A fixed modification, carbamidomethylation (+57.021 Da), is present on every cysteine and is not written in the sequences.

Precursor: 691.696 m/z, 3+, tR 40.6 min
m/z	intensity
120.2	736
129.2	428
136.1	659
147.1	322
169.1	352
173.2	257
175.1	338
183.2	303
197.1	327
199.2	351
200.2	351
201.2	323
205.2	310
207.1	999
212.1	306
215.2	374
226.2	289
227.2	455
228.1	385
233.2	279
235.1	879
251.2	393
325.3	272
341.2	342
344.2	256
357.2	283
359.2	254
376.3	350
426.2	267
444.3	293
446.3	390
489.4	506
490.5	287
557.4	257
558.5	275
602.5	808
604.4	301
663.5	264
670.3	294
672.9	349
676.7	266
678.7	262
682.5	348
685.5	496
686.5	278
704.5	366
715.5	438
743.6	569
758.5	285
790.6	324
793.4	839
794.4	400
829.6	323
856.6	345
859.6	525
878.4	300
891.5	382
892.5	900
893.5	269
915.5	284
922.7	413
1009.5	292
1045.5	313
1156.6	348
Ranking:
1) SGTDTIEPNLSENLLIQTK 0.99
PTMs: none; Chemical formula: C88H149N23O34; Share of listed intensity explained: 24%; Cleavages seen: 10 of 18; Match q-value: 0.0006; Measured neutral mass: 2072.066 Da
Matched peaks: 129.2 = y1-18; 147.1 = y1; 359.2 = y3-17; 376.3 = y3; 444.3 = b5-18; 489.4 = y4; 557.4 = b6-18; 558.5 = b11^2; 602.5 = y5; 676.7 = y12-18^2; 685.5 = y12^2; 704.5 = b7; 715.5 = y6; 829.6 = y7; 915.5 = b9; 1045.5 = y9

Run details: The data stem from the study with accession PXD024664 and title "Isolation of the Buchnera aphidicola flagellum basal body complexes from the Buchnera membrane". In terms of species, the sample is from Buchnera aphidicola str. APS (Acyrthosiphon pisum). Conditions of this sample: strain: APS (symbiont of Acyrthosiphon pisum); material: Buchnera cells isolated from pea aphids; host: Acyrthosiphon pisum line LSR1, 4th instar. Protease: trypsin. Which instrument? Orbitrap Fusion. The fragment scans are low resolution (about ±0.5 m/z).